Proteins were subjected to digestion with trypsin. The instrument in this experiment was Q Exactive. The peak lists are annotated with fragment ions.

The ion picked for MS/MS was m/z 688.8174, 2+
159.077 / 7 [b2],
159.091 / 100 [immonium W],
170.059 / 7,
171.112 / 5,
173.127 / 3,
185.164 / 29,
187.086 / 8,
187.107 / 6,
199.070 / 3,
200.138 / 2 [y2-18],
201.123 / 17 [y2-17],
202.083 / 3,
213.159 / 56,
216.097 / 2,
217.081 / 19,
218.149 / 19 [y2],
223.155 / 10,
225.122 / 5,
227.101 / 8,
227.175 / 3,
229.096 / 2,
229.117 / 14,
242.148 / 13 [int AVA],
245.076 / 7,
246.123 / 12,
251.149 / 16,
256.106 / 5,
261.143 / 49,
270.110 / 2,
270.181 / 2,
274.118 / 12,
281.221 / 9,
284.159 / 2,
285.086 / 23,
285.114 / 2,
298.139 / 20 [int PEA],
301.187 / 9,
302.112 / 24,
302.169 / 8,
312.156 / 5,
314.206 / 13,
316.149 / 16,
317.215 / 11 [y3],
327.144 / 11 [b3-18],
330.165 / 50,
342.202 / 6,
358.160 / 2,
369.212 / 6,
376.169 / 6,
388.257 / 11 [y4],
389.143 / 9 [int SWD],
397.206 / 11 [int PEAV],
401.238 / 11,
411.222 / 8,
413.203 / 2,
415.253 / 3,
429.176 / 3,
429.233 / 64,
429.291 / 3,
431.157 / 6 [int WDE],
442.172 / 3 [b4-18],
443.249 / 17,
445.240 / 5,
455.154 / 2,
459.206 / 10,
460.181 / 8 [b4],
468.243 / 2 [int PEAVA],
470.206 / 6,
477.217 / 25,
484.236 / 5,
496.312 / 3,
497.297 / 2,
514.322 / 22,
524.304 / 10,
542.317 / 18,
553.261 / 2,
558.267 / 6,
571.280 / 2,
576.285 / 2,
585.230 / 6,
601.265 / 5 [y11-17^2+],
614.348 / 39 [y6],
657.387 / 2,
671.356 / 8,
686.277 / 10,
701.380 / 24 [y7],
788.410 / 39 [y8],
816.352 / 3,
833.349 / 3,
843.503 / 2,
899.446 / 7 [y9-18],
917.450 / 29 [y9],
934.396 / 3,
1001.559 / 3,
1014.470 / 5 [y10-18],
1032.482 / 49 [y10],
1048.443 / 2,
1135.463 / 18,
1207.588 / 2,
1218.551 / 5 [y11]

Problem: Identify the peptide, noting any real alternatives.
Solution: ASWDESSPEAVAK
Chance of being right: 99%

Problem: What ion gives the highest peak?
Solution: You are looking at immonium W at m/z 159.091, which corresponds to the immonium ion of tryptophan.